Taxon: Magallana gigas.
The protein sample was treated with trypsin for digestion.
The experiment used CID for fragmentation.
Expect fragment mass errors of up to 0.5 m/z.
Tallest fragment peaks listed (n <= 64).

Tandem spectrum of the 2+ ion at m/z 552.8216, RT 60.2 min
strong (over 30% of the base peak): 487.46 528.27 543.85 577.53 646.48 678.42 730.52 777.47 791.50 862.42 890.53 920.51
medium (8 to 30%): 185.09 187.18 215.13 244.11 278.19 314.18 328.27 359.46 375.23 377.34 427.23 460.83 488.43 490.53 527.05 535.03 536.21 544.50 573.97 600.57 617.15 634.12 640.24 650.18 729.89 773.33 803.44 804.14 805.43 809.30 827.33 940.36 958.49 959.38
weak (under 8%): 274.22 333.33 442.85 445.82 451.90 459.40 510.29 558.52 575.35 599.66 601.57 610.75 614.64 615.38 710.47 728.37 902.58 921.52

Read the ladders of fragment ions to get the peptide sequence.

The uncharged mass of the precursor at m/z 552.8216 (2+) is 1103.629 Da.

The y-ion series, read from the C-terminus, with a start of 19.018 (water plus a proton):
y2 278.19: +259.17 = maybe C + R, or K/Q + M; order not shown
y3 377.34: +99.15 = V
y5 577.53: +200.19 = maybe A + E, or C + P, or L/I + S, or T + V; order not shown
y6 678.42: +100.89 = T
y7 791.50: +113.08 = L/I
y8 920.51: +129.01 = E
Whole peptide (MH+) minus the last y ion: 184.13 = maybe A + L/I, or P + S; order not shown

b-ion series, N-terminus onward, starting at 1.007 (a proton):
b2 185.09: +184.08 = maybe A + L/I, or P + S; order not shown
b3 314.18: +129.09 = E
b4 427.23: +113.05 = L/I
b5 528.27: +101.04 = T
b6 615.38: +87.11 = S
b7 728.37: +112.99 = L/I
b9 958.49: +230.12 = maybe D + D, or E + T, or M + V; order not shown
Taking water and the last b ion from MH+ leaves 128.14 = K/Q

From b 958.49, y 278.19 and the neutral mass: 131.04 = M

That gives <184.08>ELTSLVM(K/Q); these steps do not settle the rest. L = Leu or Ile.

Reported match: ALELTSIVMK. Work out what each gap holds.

AL weighs 184.121, for the gap of 184.08.
Calculated mass 1103.626 Da; observed 1103.629 Da.

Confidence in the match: confident, 99%
Fragment assignments: 185.09 is b2, 278.19 is y2, 314.18 is b3, 377.34 is y3, 427.23 is b4, 451.90 is y8-18(2+), 460.83 is y8(2+), 510.29 is b5-18, 528.27 is b5, 543.85 is prec-18(2+), 577.53 is y5, 615.38 is b6, 678.42 is y6, 710.47 is b7-18, 728.37 is b7, 791.50 is y7, 902.58 is y8-18, 920.51 is y8, 921.52 is y8 13C, 958.49 is b9, 959.38 is b9 13C